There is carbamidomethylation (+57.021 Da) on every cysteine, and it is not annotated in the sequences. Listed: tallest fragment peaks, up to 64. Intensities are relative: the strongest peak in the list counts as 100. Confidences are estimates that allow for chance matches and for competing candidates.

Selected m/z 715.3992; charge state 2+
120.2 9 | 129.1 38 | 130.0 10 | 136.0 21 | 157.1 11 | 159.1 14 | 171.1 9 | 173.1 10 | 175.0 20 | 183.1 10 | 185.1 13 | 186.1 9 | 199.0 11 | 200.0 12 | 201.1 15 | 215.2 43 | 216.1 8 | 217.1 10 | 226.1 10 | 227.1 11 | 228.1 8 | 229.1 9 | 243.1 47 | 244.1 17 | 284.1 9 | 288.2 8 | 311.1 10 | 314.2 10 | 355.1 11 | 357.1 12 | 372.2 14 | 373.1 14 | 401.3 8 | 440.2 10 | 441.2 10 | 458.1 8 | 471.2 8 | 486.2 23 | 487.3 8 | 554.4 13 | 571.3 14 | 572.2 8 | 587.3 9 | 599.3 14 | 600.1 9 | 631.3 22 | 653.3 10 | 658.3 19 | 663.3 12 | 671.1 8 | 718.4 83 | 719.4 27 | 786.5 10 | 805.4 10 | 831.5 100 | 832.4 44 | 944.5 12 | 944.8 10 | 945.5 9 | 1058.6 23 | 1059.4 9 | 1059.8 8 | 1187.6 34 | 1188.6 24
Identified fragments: y1 +R = 175.0; y2 +L = 288.2; y3 +L = 401.3; y5 +SE[Methyl] = 631.3; y6 +S = 718.4; y7 +L = 831.5; y8 +I = 944.5; y9 +N = 1058.6; y10 +E = 1187.6; b2 +IE = 243.1; b3 +E = 372.2; b4 +N = 486.2; b5 +I = 599.3; y1-H2O = 157.1; a2 = 215.2; a4 = 458.1; a5 = 571.3; b4 iso1 = 487.3; y6 iso1 = 719.4; y7 iso1 = 832.4; y9 iso1 = 1059.4; y10 iso1 = 1188.6
Best hit: IEENILSSE[Methyl]LLR
ID confidence: strong
Modified residues: methylation on E9
Formula: C62H108N16O22
Calculated mass: 1428.7824 Da
Error: +1.0 ppm
Intensity explained: 55%
Backbone bonds with an ion: 9 of 11
Order not fixed by the main ion series: I1-E2, S8-E9

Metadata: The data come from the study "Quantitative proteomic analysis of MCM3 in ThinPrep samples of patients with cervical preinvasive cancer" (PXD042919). The specimen is from Homo sapiens. ThinPrep cell pellet lysed in RapiGest, sonicated, reduced, alkylated and trypsin-digested; nanoLC on PepMap C18 with 30 min gradient; DDA top-speed HCD on Orbitrap Fusion or Fusion Lumos; Mascot search. Conditions of this sample: material: cervical cytology cells (ThinPrep liquid-based sample); method: Orbitrap Fusion Lumos, DDA. For digestion, trypsin was used. The fragment scans are low resolution (about ±0.5 m/z).